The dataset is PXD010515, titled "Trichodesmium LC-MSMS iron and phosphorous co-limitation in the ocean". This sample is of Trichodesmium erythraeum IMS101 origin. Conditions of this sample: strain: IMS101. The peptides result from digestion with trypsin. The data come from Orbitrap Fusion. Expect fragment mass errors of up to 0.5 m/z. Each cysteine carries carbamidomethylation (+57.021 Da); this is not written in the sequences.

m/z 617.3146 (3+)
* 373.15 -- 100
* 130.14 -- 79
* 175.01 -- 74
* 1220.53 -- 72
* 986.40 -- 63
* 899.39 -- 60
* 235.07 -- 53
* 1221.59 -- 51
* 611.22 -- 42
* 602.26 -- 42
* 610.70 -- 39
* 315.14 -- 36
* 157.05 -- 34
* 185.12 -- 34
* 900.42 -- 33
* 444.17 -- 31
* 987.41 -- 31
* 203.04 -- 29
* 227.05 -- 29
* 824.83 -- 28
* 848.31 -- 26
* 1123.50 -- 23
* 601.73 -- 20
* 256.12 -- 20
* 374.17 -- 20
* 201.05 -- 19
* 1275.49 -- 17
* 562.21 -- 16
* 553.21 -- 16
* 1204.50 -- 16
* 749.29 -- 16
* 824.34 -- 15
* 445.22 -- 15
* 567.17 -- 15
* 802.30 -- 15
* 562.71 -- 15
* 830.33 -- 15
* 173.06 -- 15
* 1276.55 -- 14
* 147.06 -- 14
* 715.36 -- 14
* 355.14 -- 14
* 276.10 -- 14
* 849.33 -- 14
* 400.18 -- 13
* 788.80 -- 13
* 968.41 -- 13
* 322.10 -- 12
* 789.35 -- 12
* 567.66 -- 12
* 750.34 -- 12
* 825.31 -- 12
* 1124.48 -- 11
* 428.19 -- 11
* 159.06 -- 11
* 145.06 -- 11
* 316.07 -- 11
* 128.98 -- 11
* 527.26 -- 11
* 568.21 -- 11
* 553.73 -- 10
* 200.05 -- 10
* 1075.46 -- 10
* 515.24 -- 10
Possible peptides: {"TTAENLPHSPSLSAAPEK": 0.99}
Formula: C79H128N22O29
Calculated monoisotopic mass: 1848.9218 Da
Precursor mass error: +0.1 ppm
Bonds covered: 14 of 17
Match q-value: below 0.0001
Source protein: Translation initiation factor IF-2 (infB, Q10XM3)
Location: 50-67
Species: Trichodesmium erythraeum
Neutral mass: 1848.922 Da
Annotation: 147.06 (y1), 276.10 (y2), 373.15 (y3), 444.17 (y4), 515.24 (y5), 602.26 (y6), 715.36 (y7), 802.30 (y8), 899.39 (y9), 986.40 (y10), 1123.50 (y11), 562.21 (y11^2), 1220.53 (y12), 610.70 (y12^2), 788.80 (y15^2), 824.83 (y16^2), 203.04 (b2), 355.14 (y3-18), 968.41 (y10-18), 553.21 (y11-18^2), 601.73 (y12-18^2), 185.12 (b2-18), 256.12 (b3-18), 175.01 (a2), 374.17 (y3 isotope), 900.42 (y9 isotope), 987.41 (y10 isotope), 1124.48 (y11 isotope), 1221.59 (y12 isotope)